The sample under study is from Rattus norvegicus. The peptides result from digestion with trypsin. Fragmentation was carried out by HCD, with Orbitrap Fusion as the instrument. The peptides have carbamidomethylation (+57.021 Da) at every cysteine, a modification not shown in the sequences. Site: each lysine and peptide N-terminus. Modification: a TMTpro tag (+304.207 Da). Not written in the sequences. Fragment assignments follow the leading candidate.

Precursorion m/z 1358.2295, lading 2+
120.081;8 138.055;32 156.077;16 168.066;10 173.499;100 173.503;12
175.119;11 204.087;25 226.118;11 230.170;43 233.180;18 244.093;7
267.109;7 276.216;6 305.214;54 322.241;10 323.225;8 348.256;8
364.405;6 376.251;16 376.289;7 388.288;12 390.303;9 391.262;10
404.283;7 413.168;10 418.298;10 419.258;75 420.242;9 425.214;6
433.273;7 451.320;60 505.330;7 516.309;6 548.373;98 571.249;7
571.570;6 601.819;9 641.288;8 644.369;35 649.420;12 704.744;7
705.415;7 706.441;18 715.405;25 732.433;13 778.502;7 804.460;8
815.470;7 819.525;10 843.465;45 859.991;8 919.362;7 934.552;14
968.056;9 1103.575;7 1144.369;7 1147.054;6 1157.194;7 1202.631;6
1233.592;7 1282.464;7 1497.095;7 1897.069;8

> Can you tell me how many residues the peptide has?
Length: 19 residues.

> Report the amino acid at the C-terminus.
Lysine, symbol K.

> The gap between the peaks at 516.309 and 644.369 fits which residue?
Delta = 128.060; match: glutamine (Q) (residue mass 128.059).

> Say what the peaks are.
| m/z | ion |
|---|---|
| 451.32 | y1 +K |
| 548.37 | y2 +P |
| 649.42 | y3 +T |
| 706.44 | y4 +G |
| 819.53 | y5 +L |
| 934.55 | y6 +D |
| 419.26 | b1 +N |
| 516.31 | b2 +P |
| 644.37 | b3 +Q |
| 715.41 | b4 +A |
| 843.47 | b5 +Q |
| 391.26 | a1 |
| 815.47 | a5 |
| 413.17 | internal-PGEE |
| 425.21 | internal-PQAQ |
| 305.21 | tag ion |

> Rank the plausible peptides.
NPQAQPGEEWLQVDLGTPK
Conf.: near certain, 99%

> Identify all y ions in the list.
y1, y2, y3, y4, y5 and y6.

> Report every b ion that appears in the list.
b1, b2, b3, b4 and b5.

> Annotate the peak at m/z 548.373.
At m/z 548.373: y2, corresponding to the last 2 residues (PK), charge 1+.

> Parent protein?
Neuropilin-2 (Nrp2, O35276), residues 478 to 496.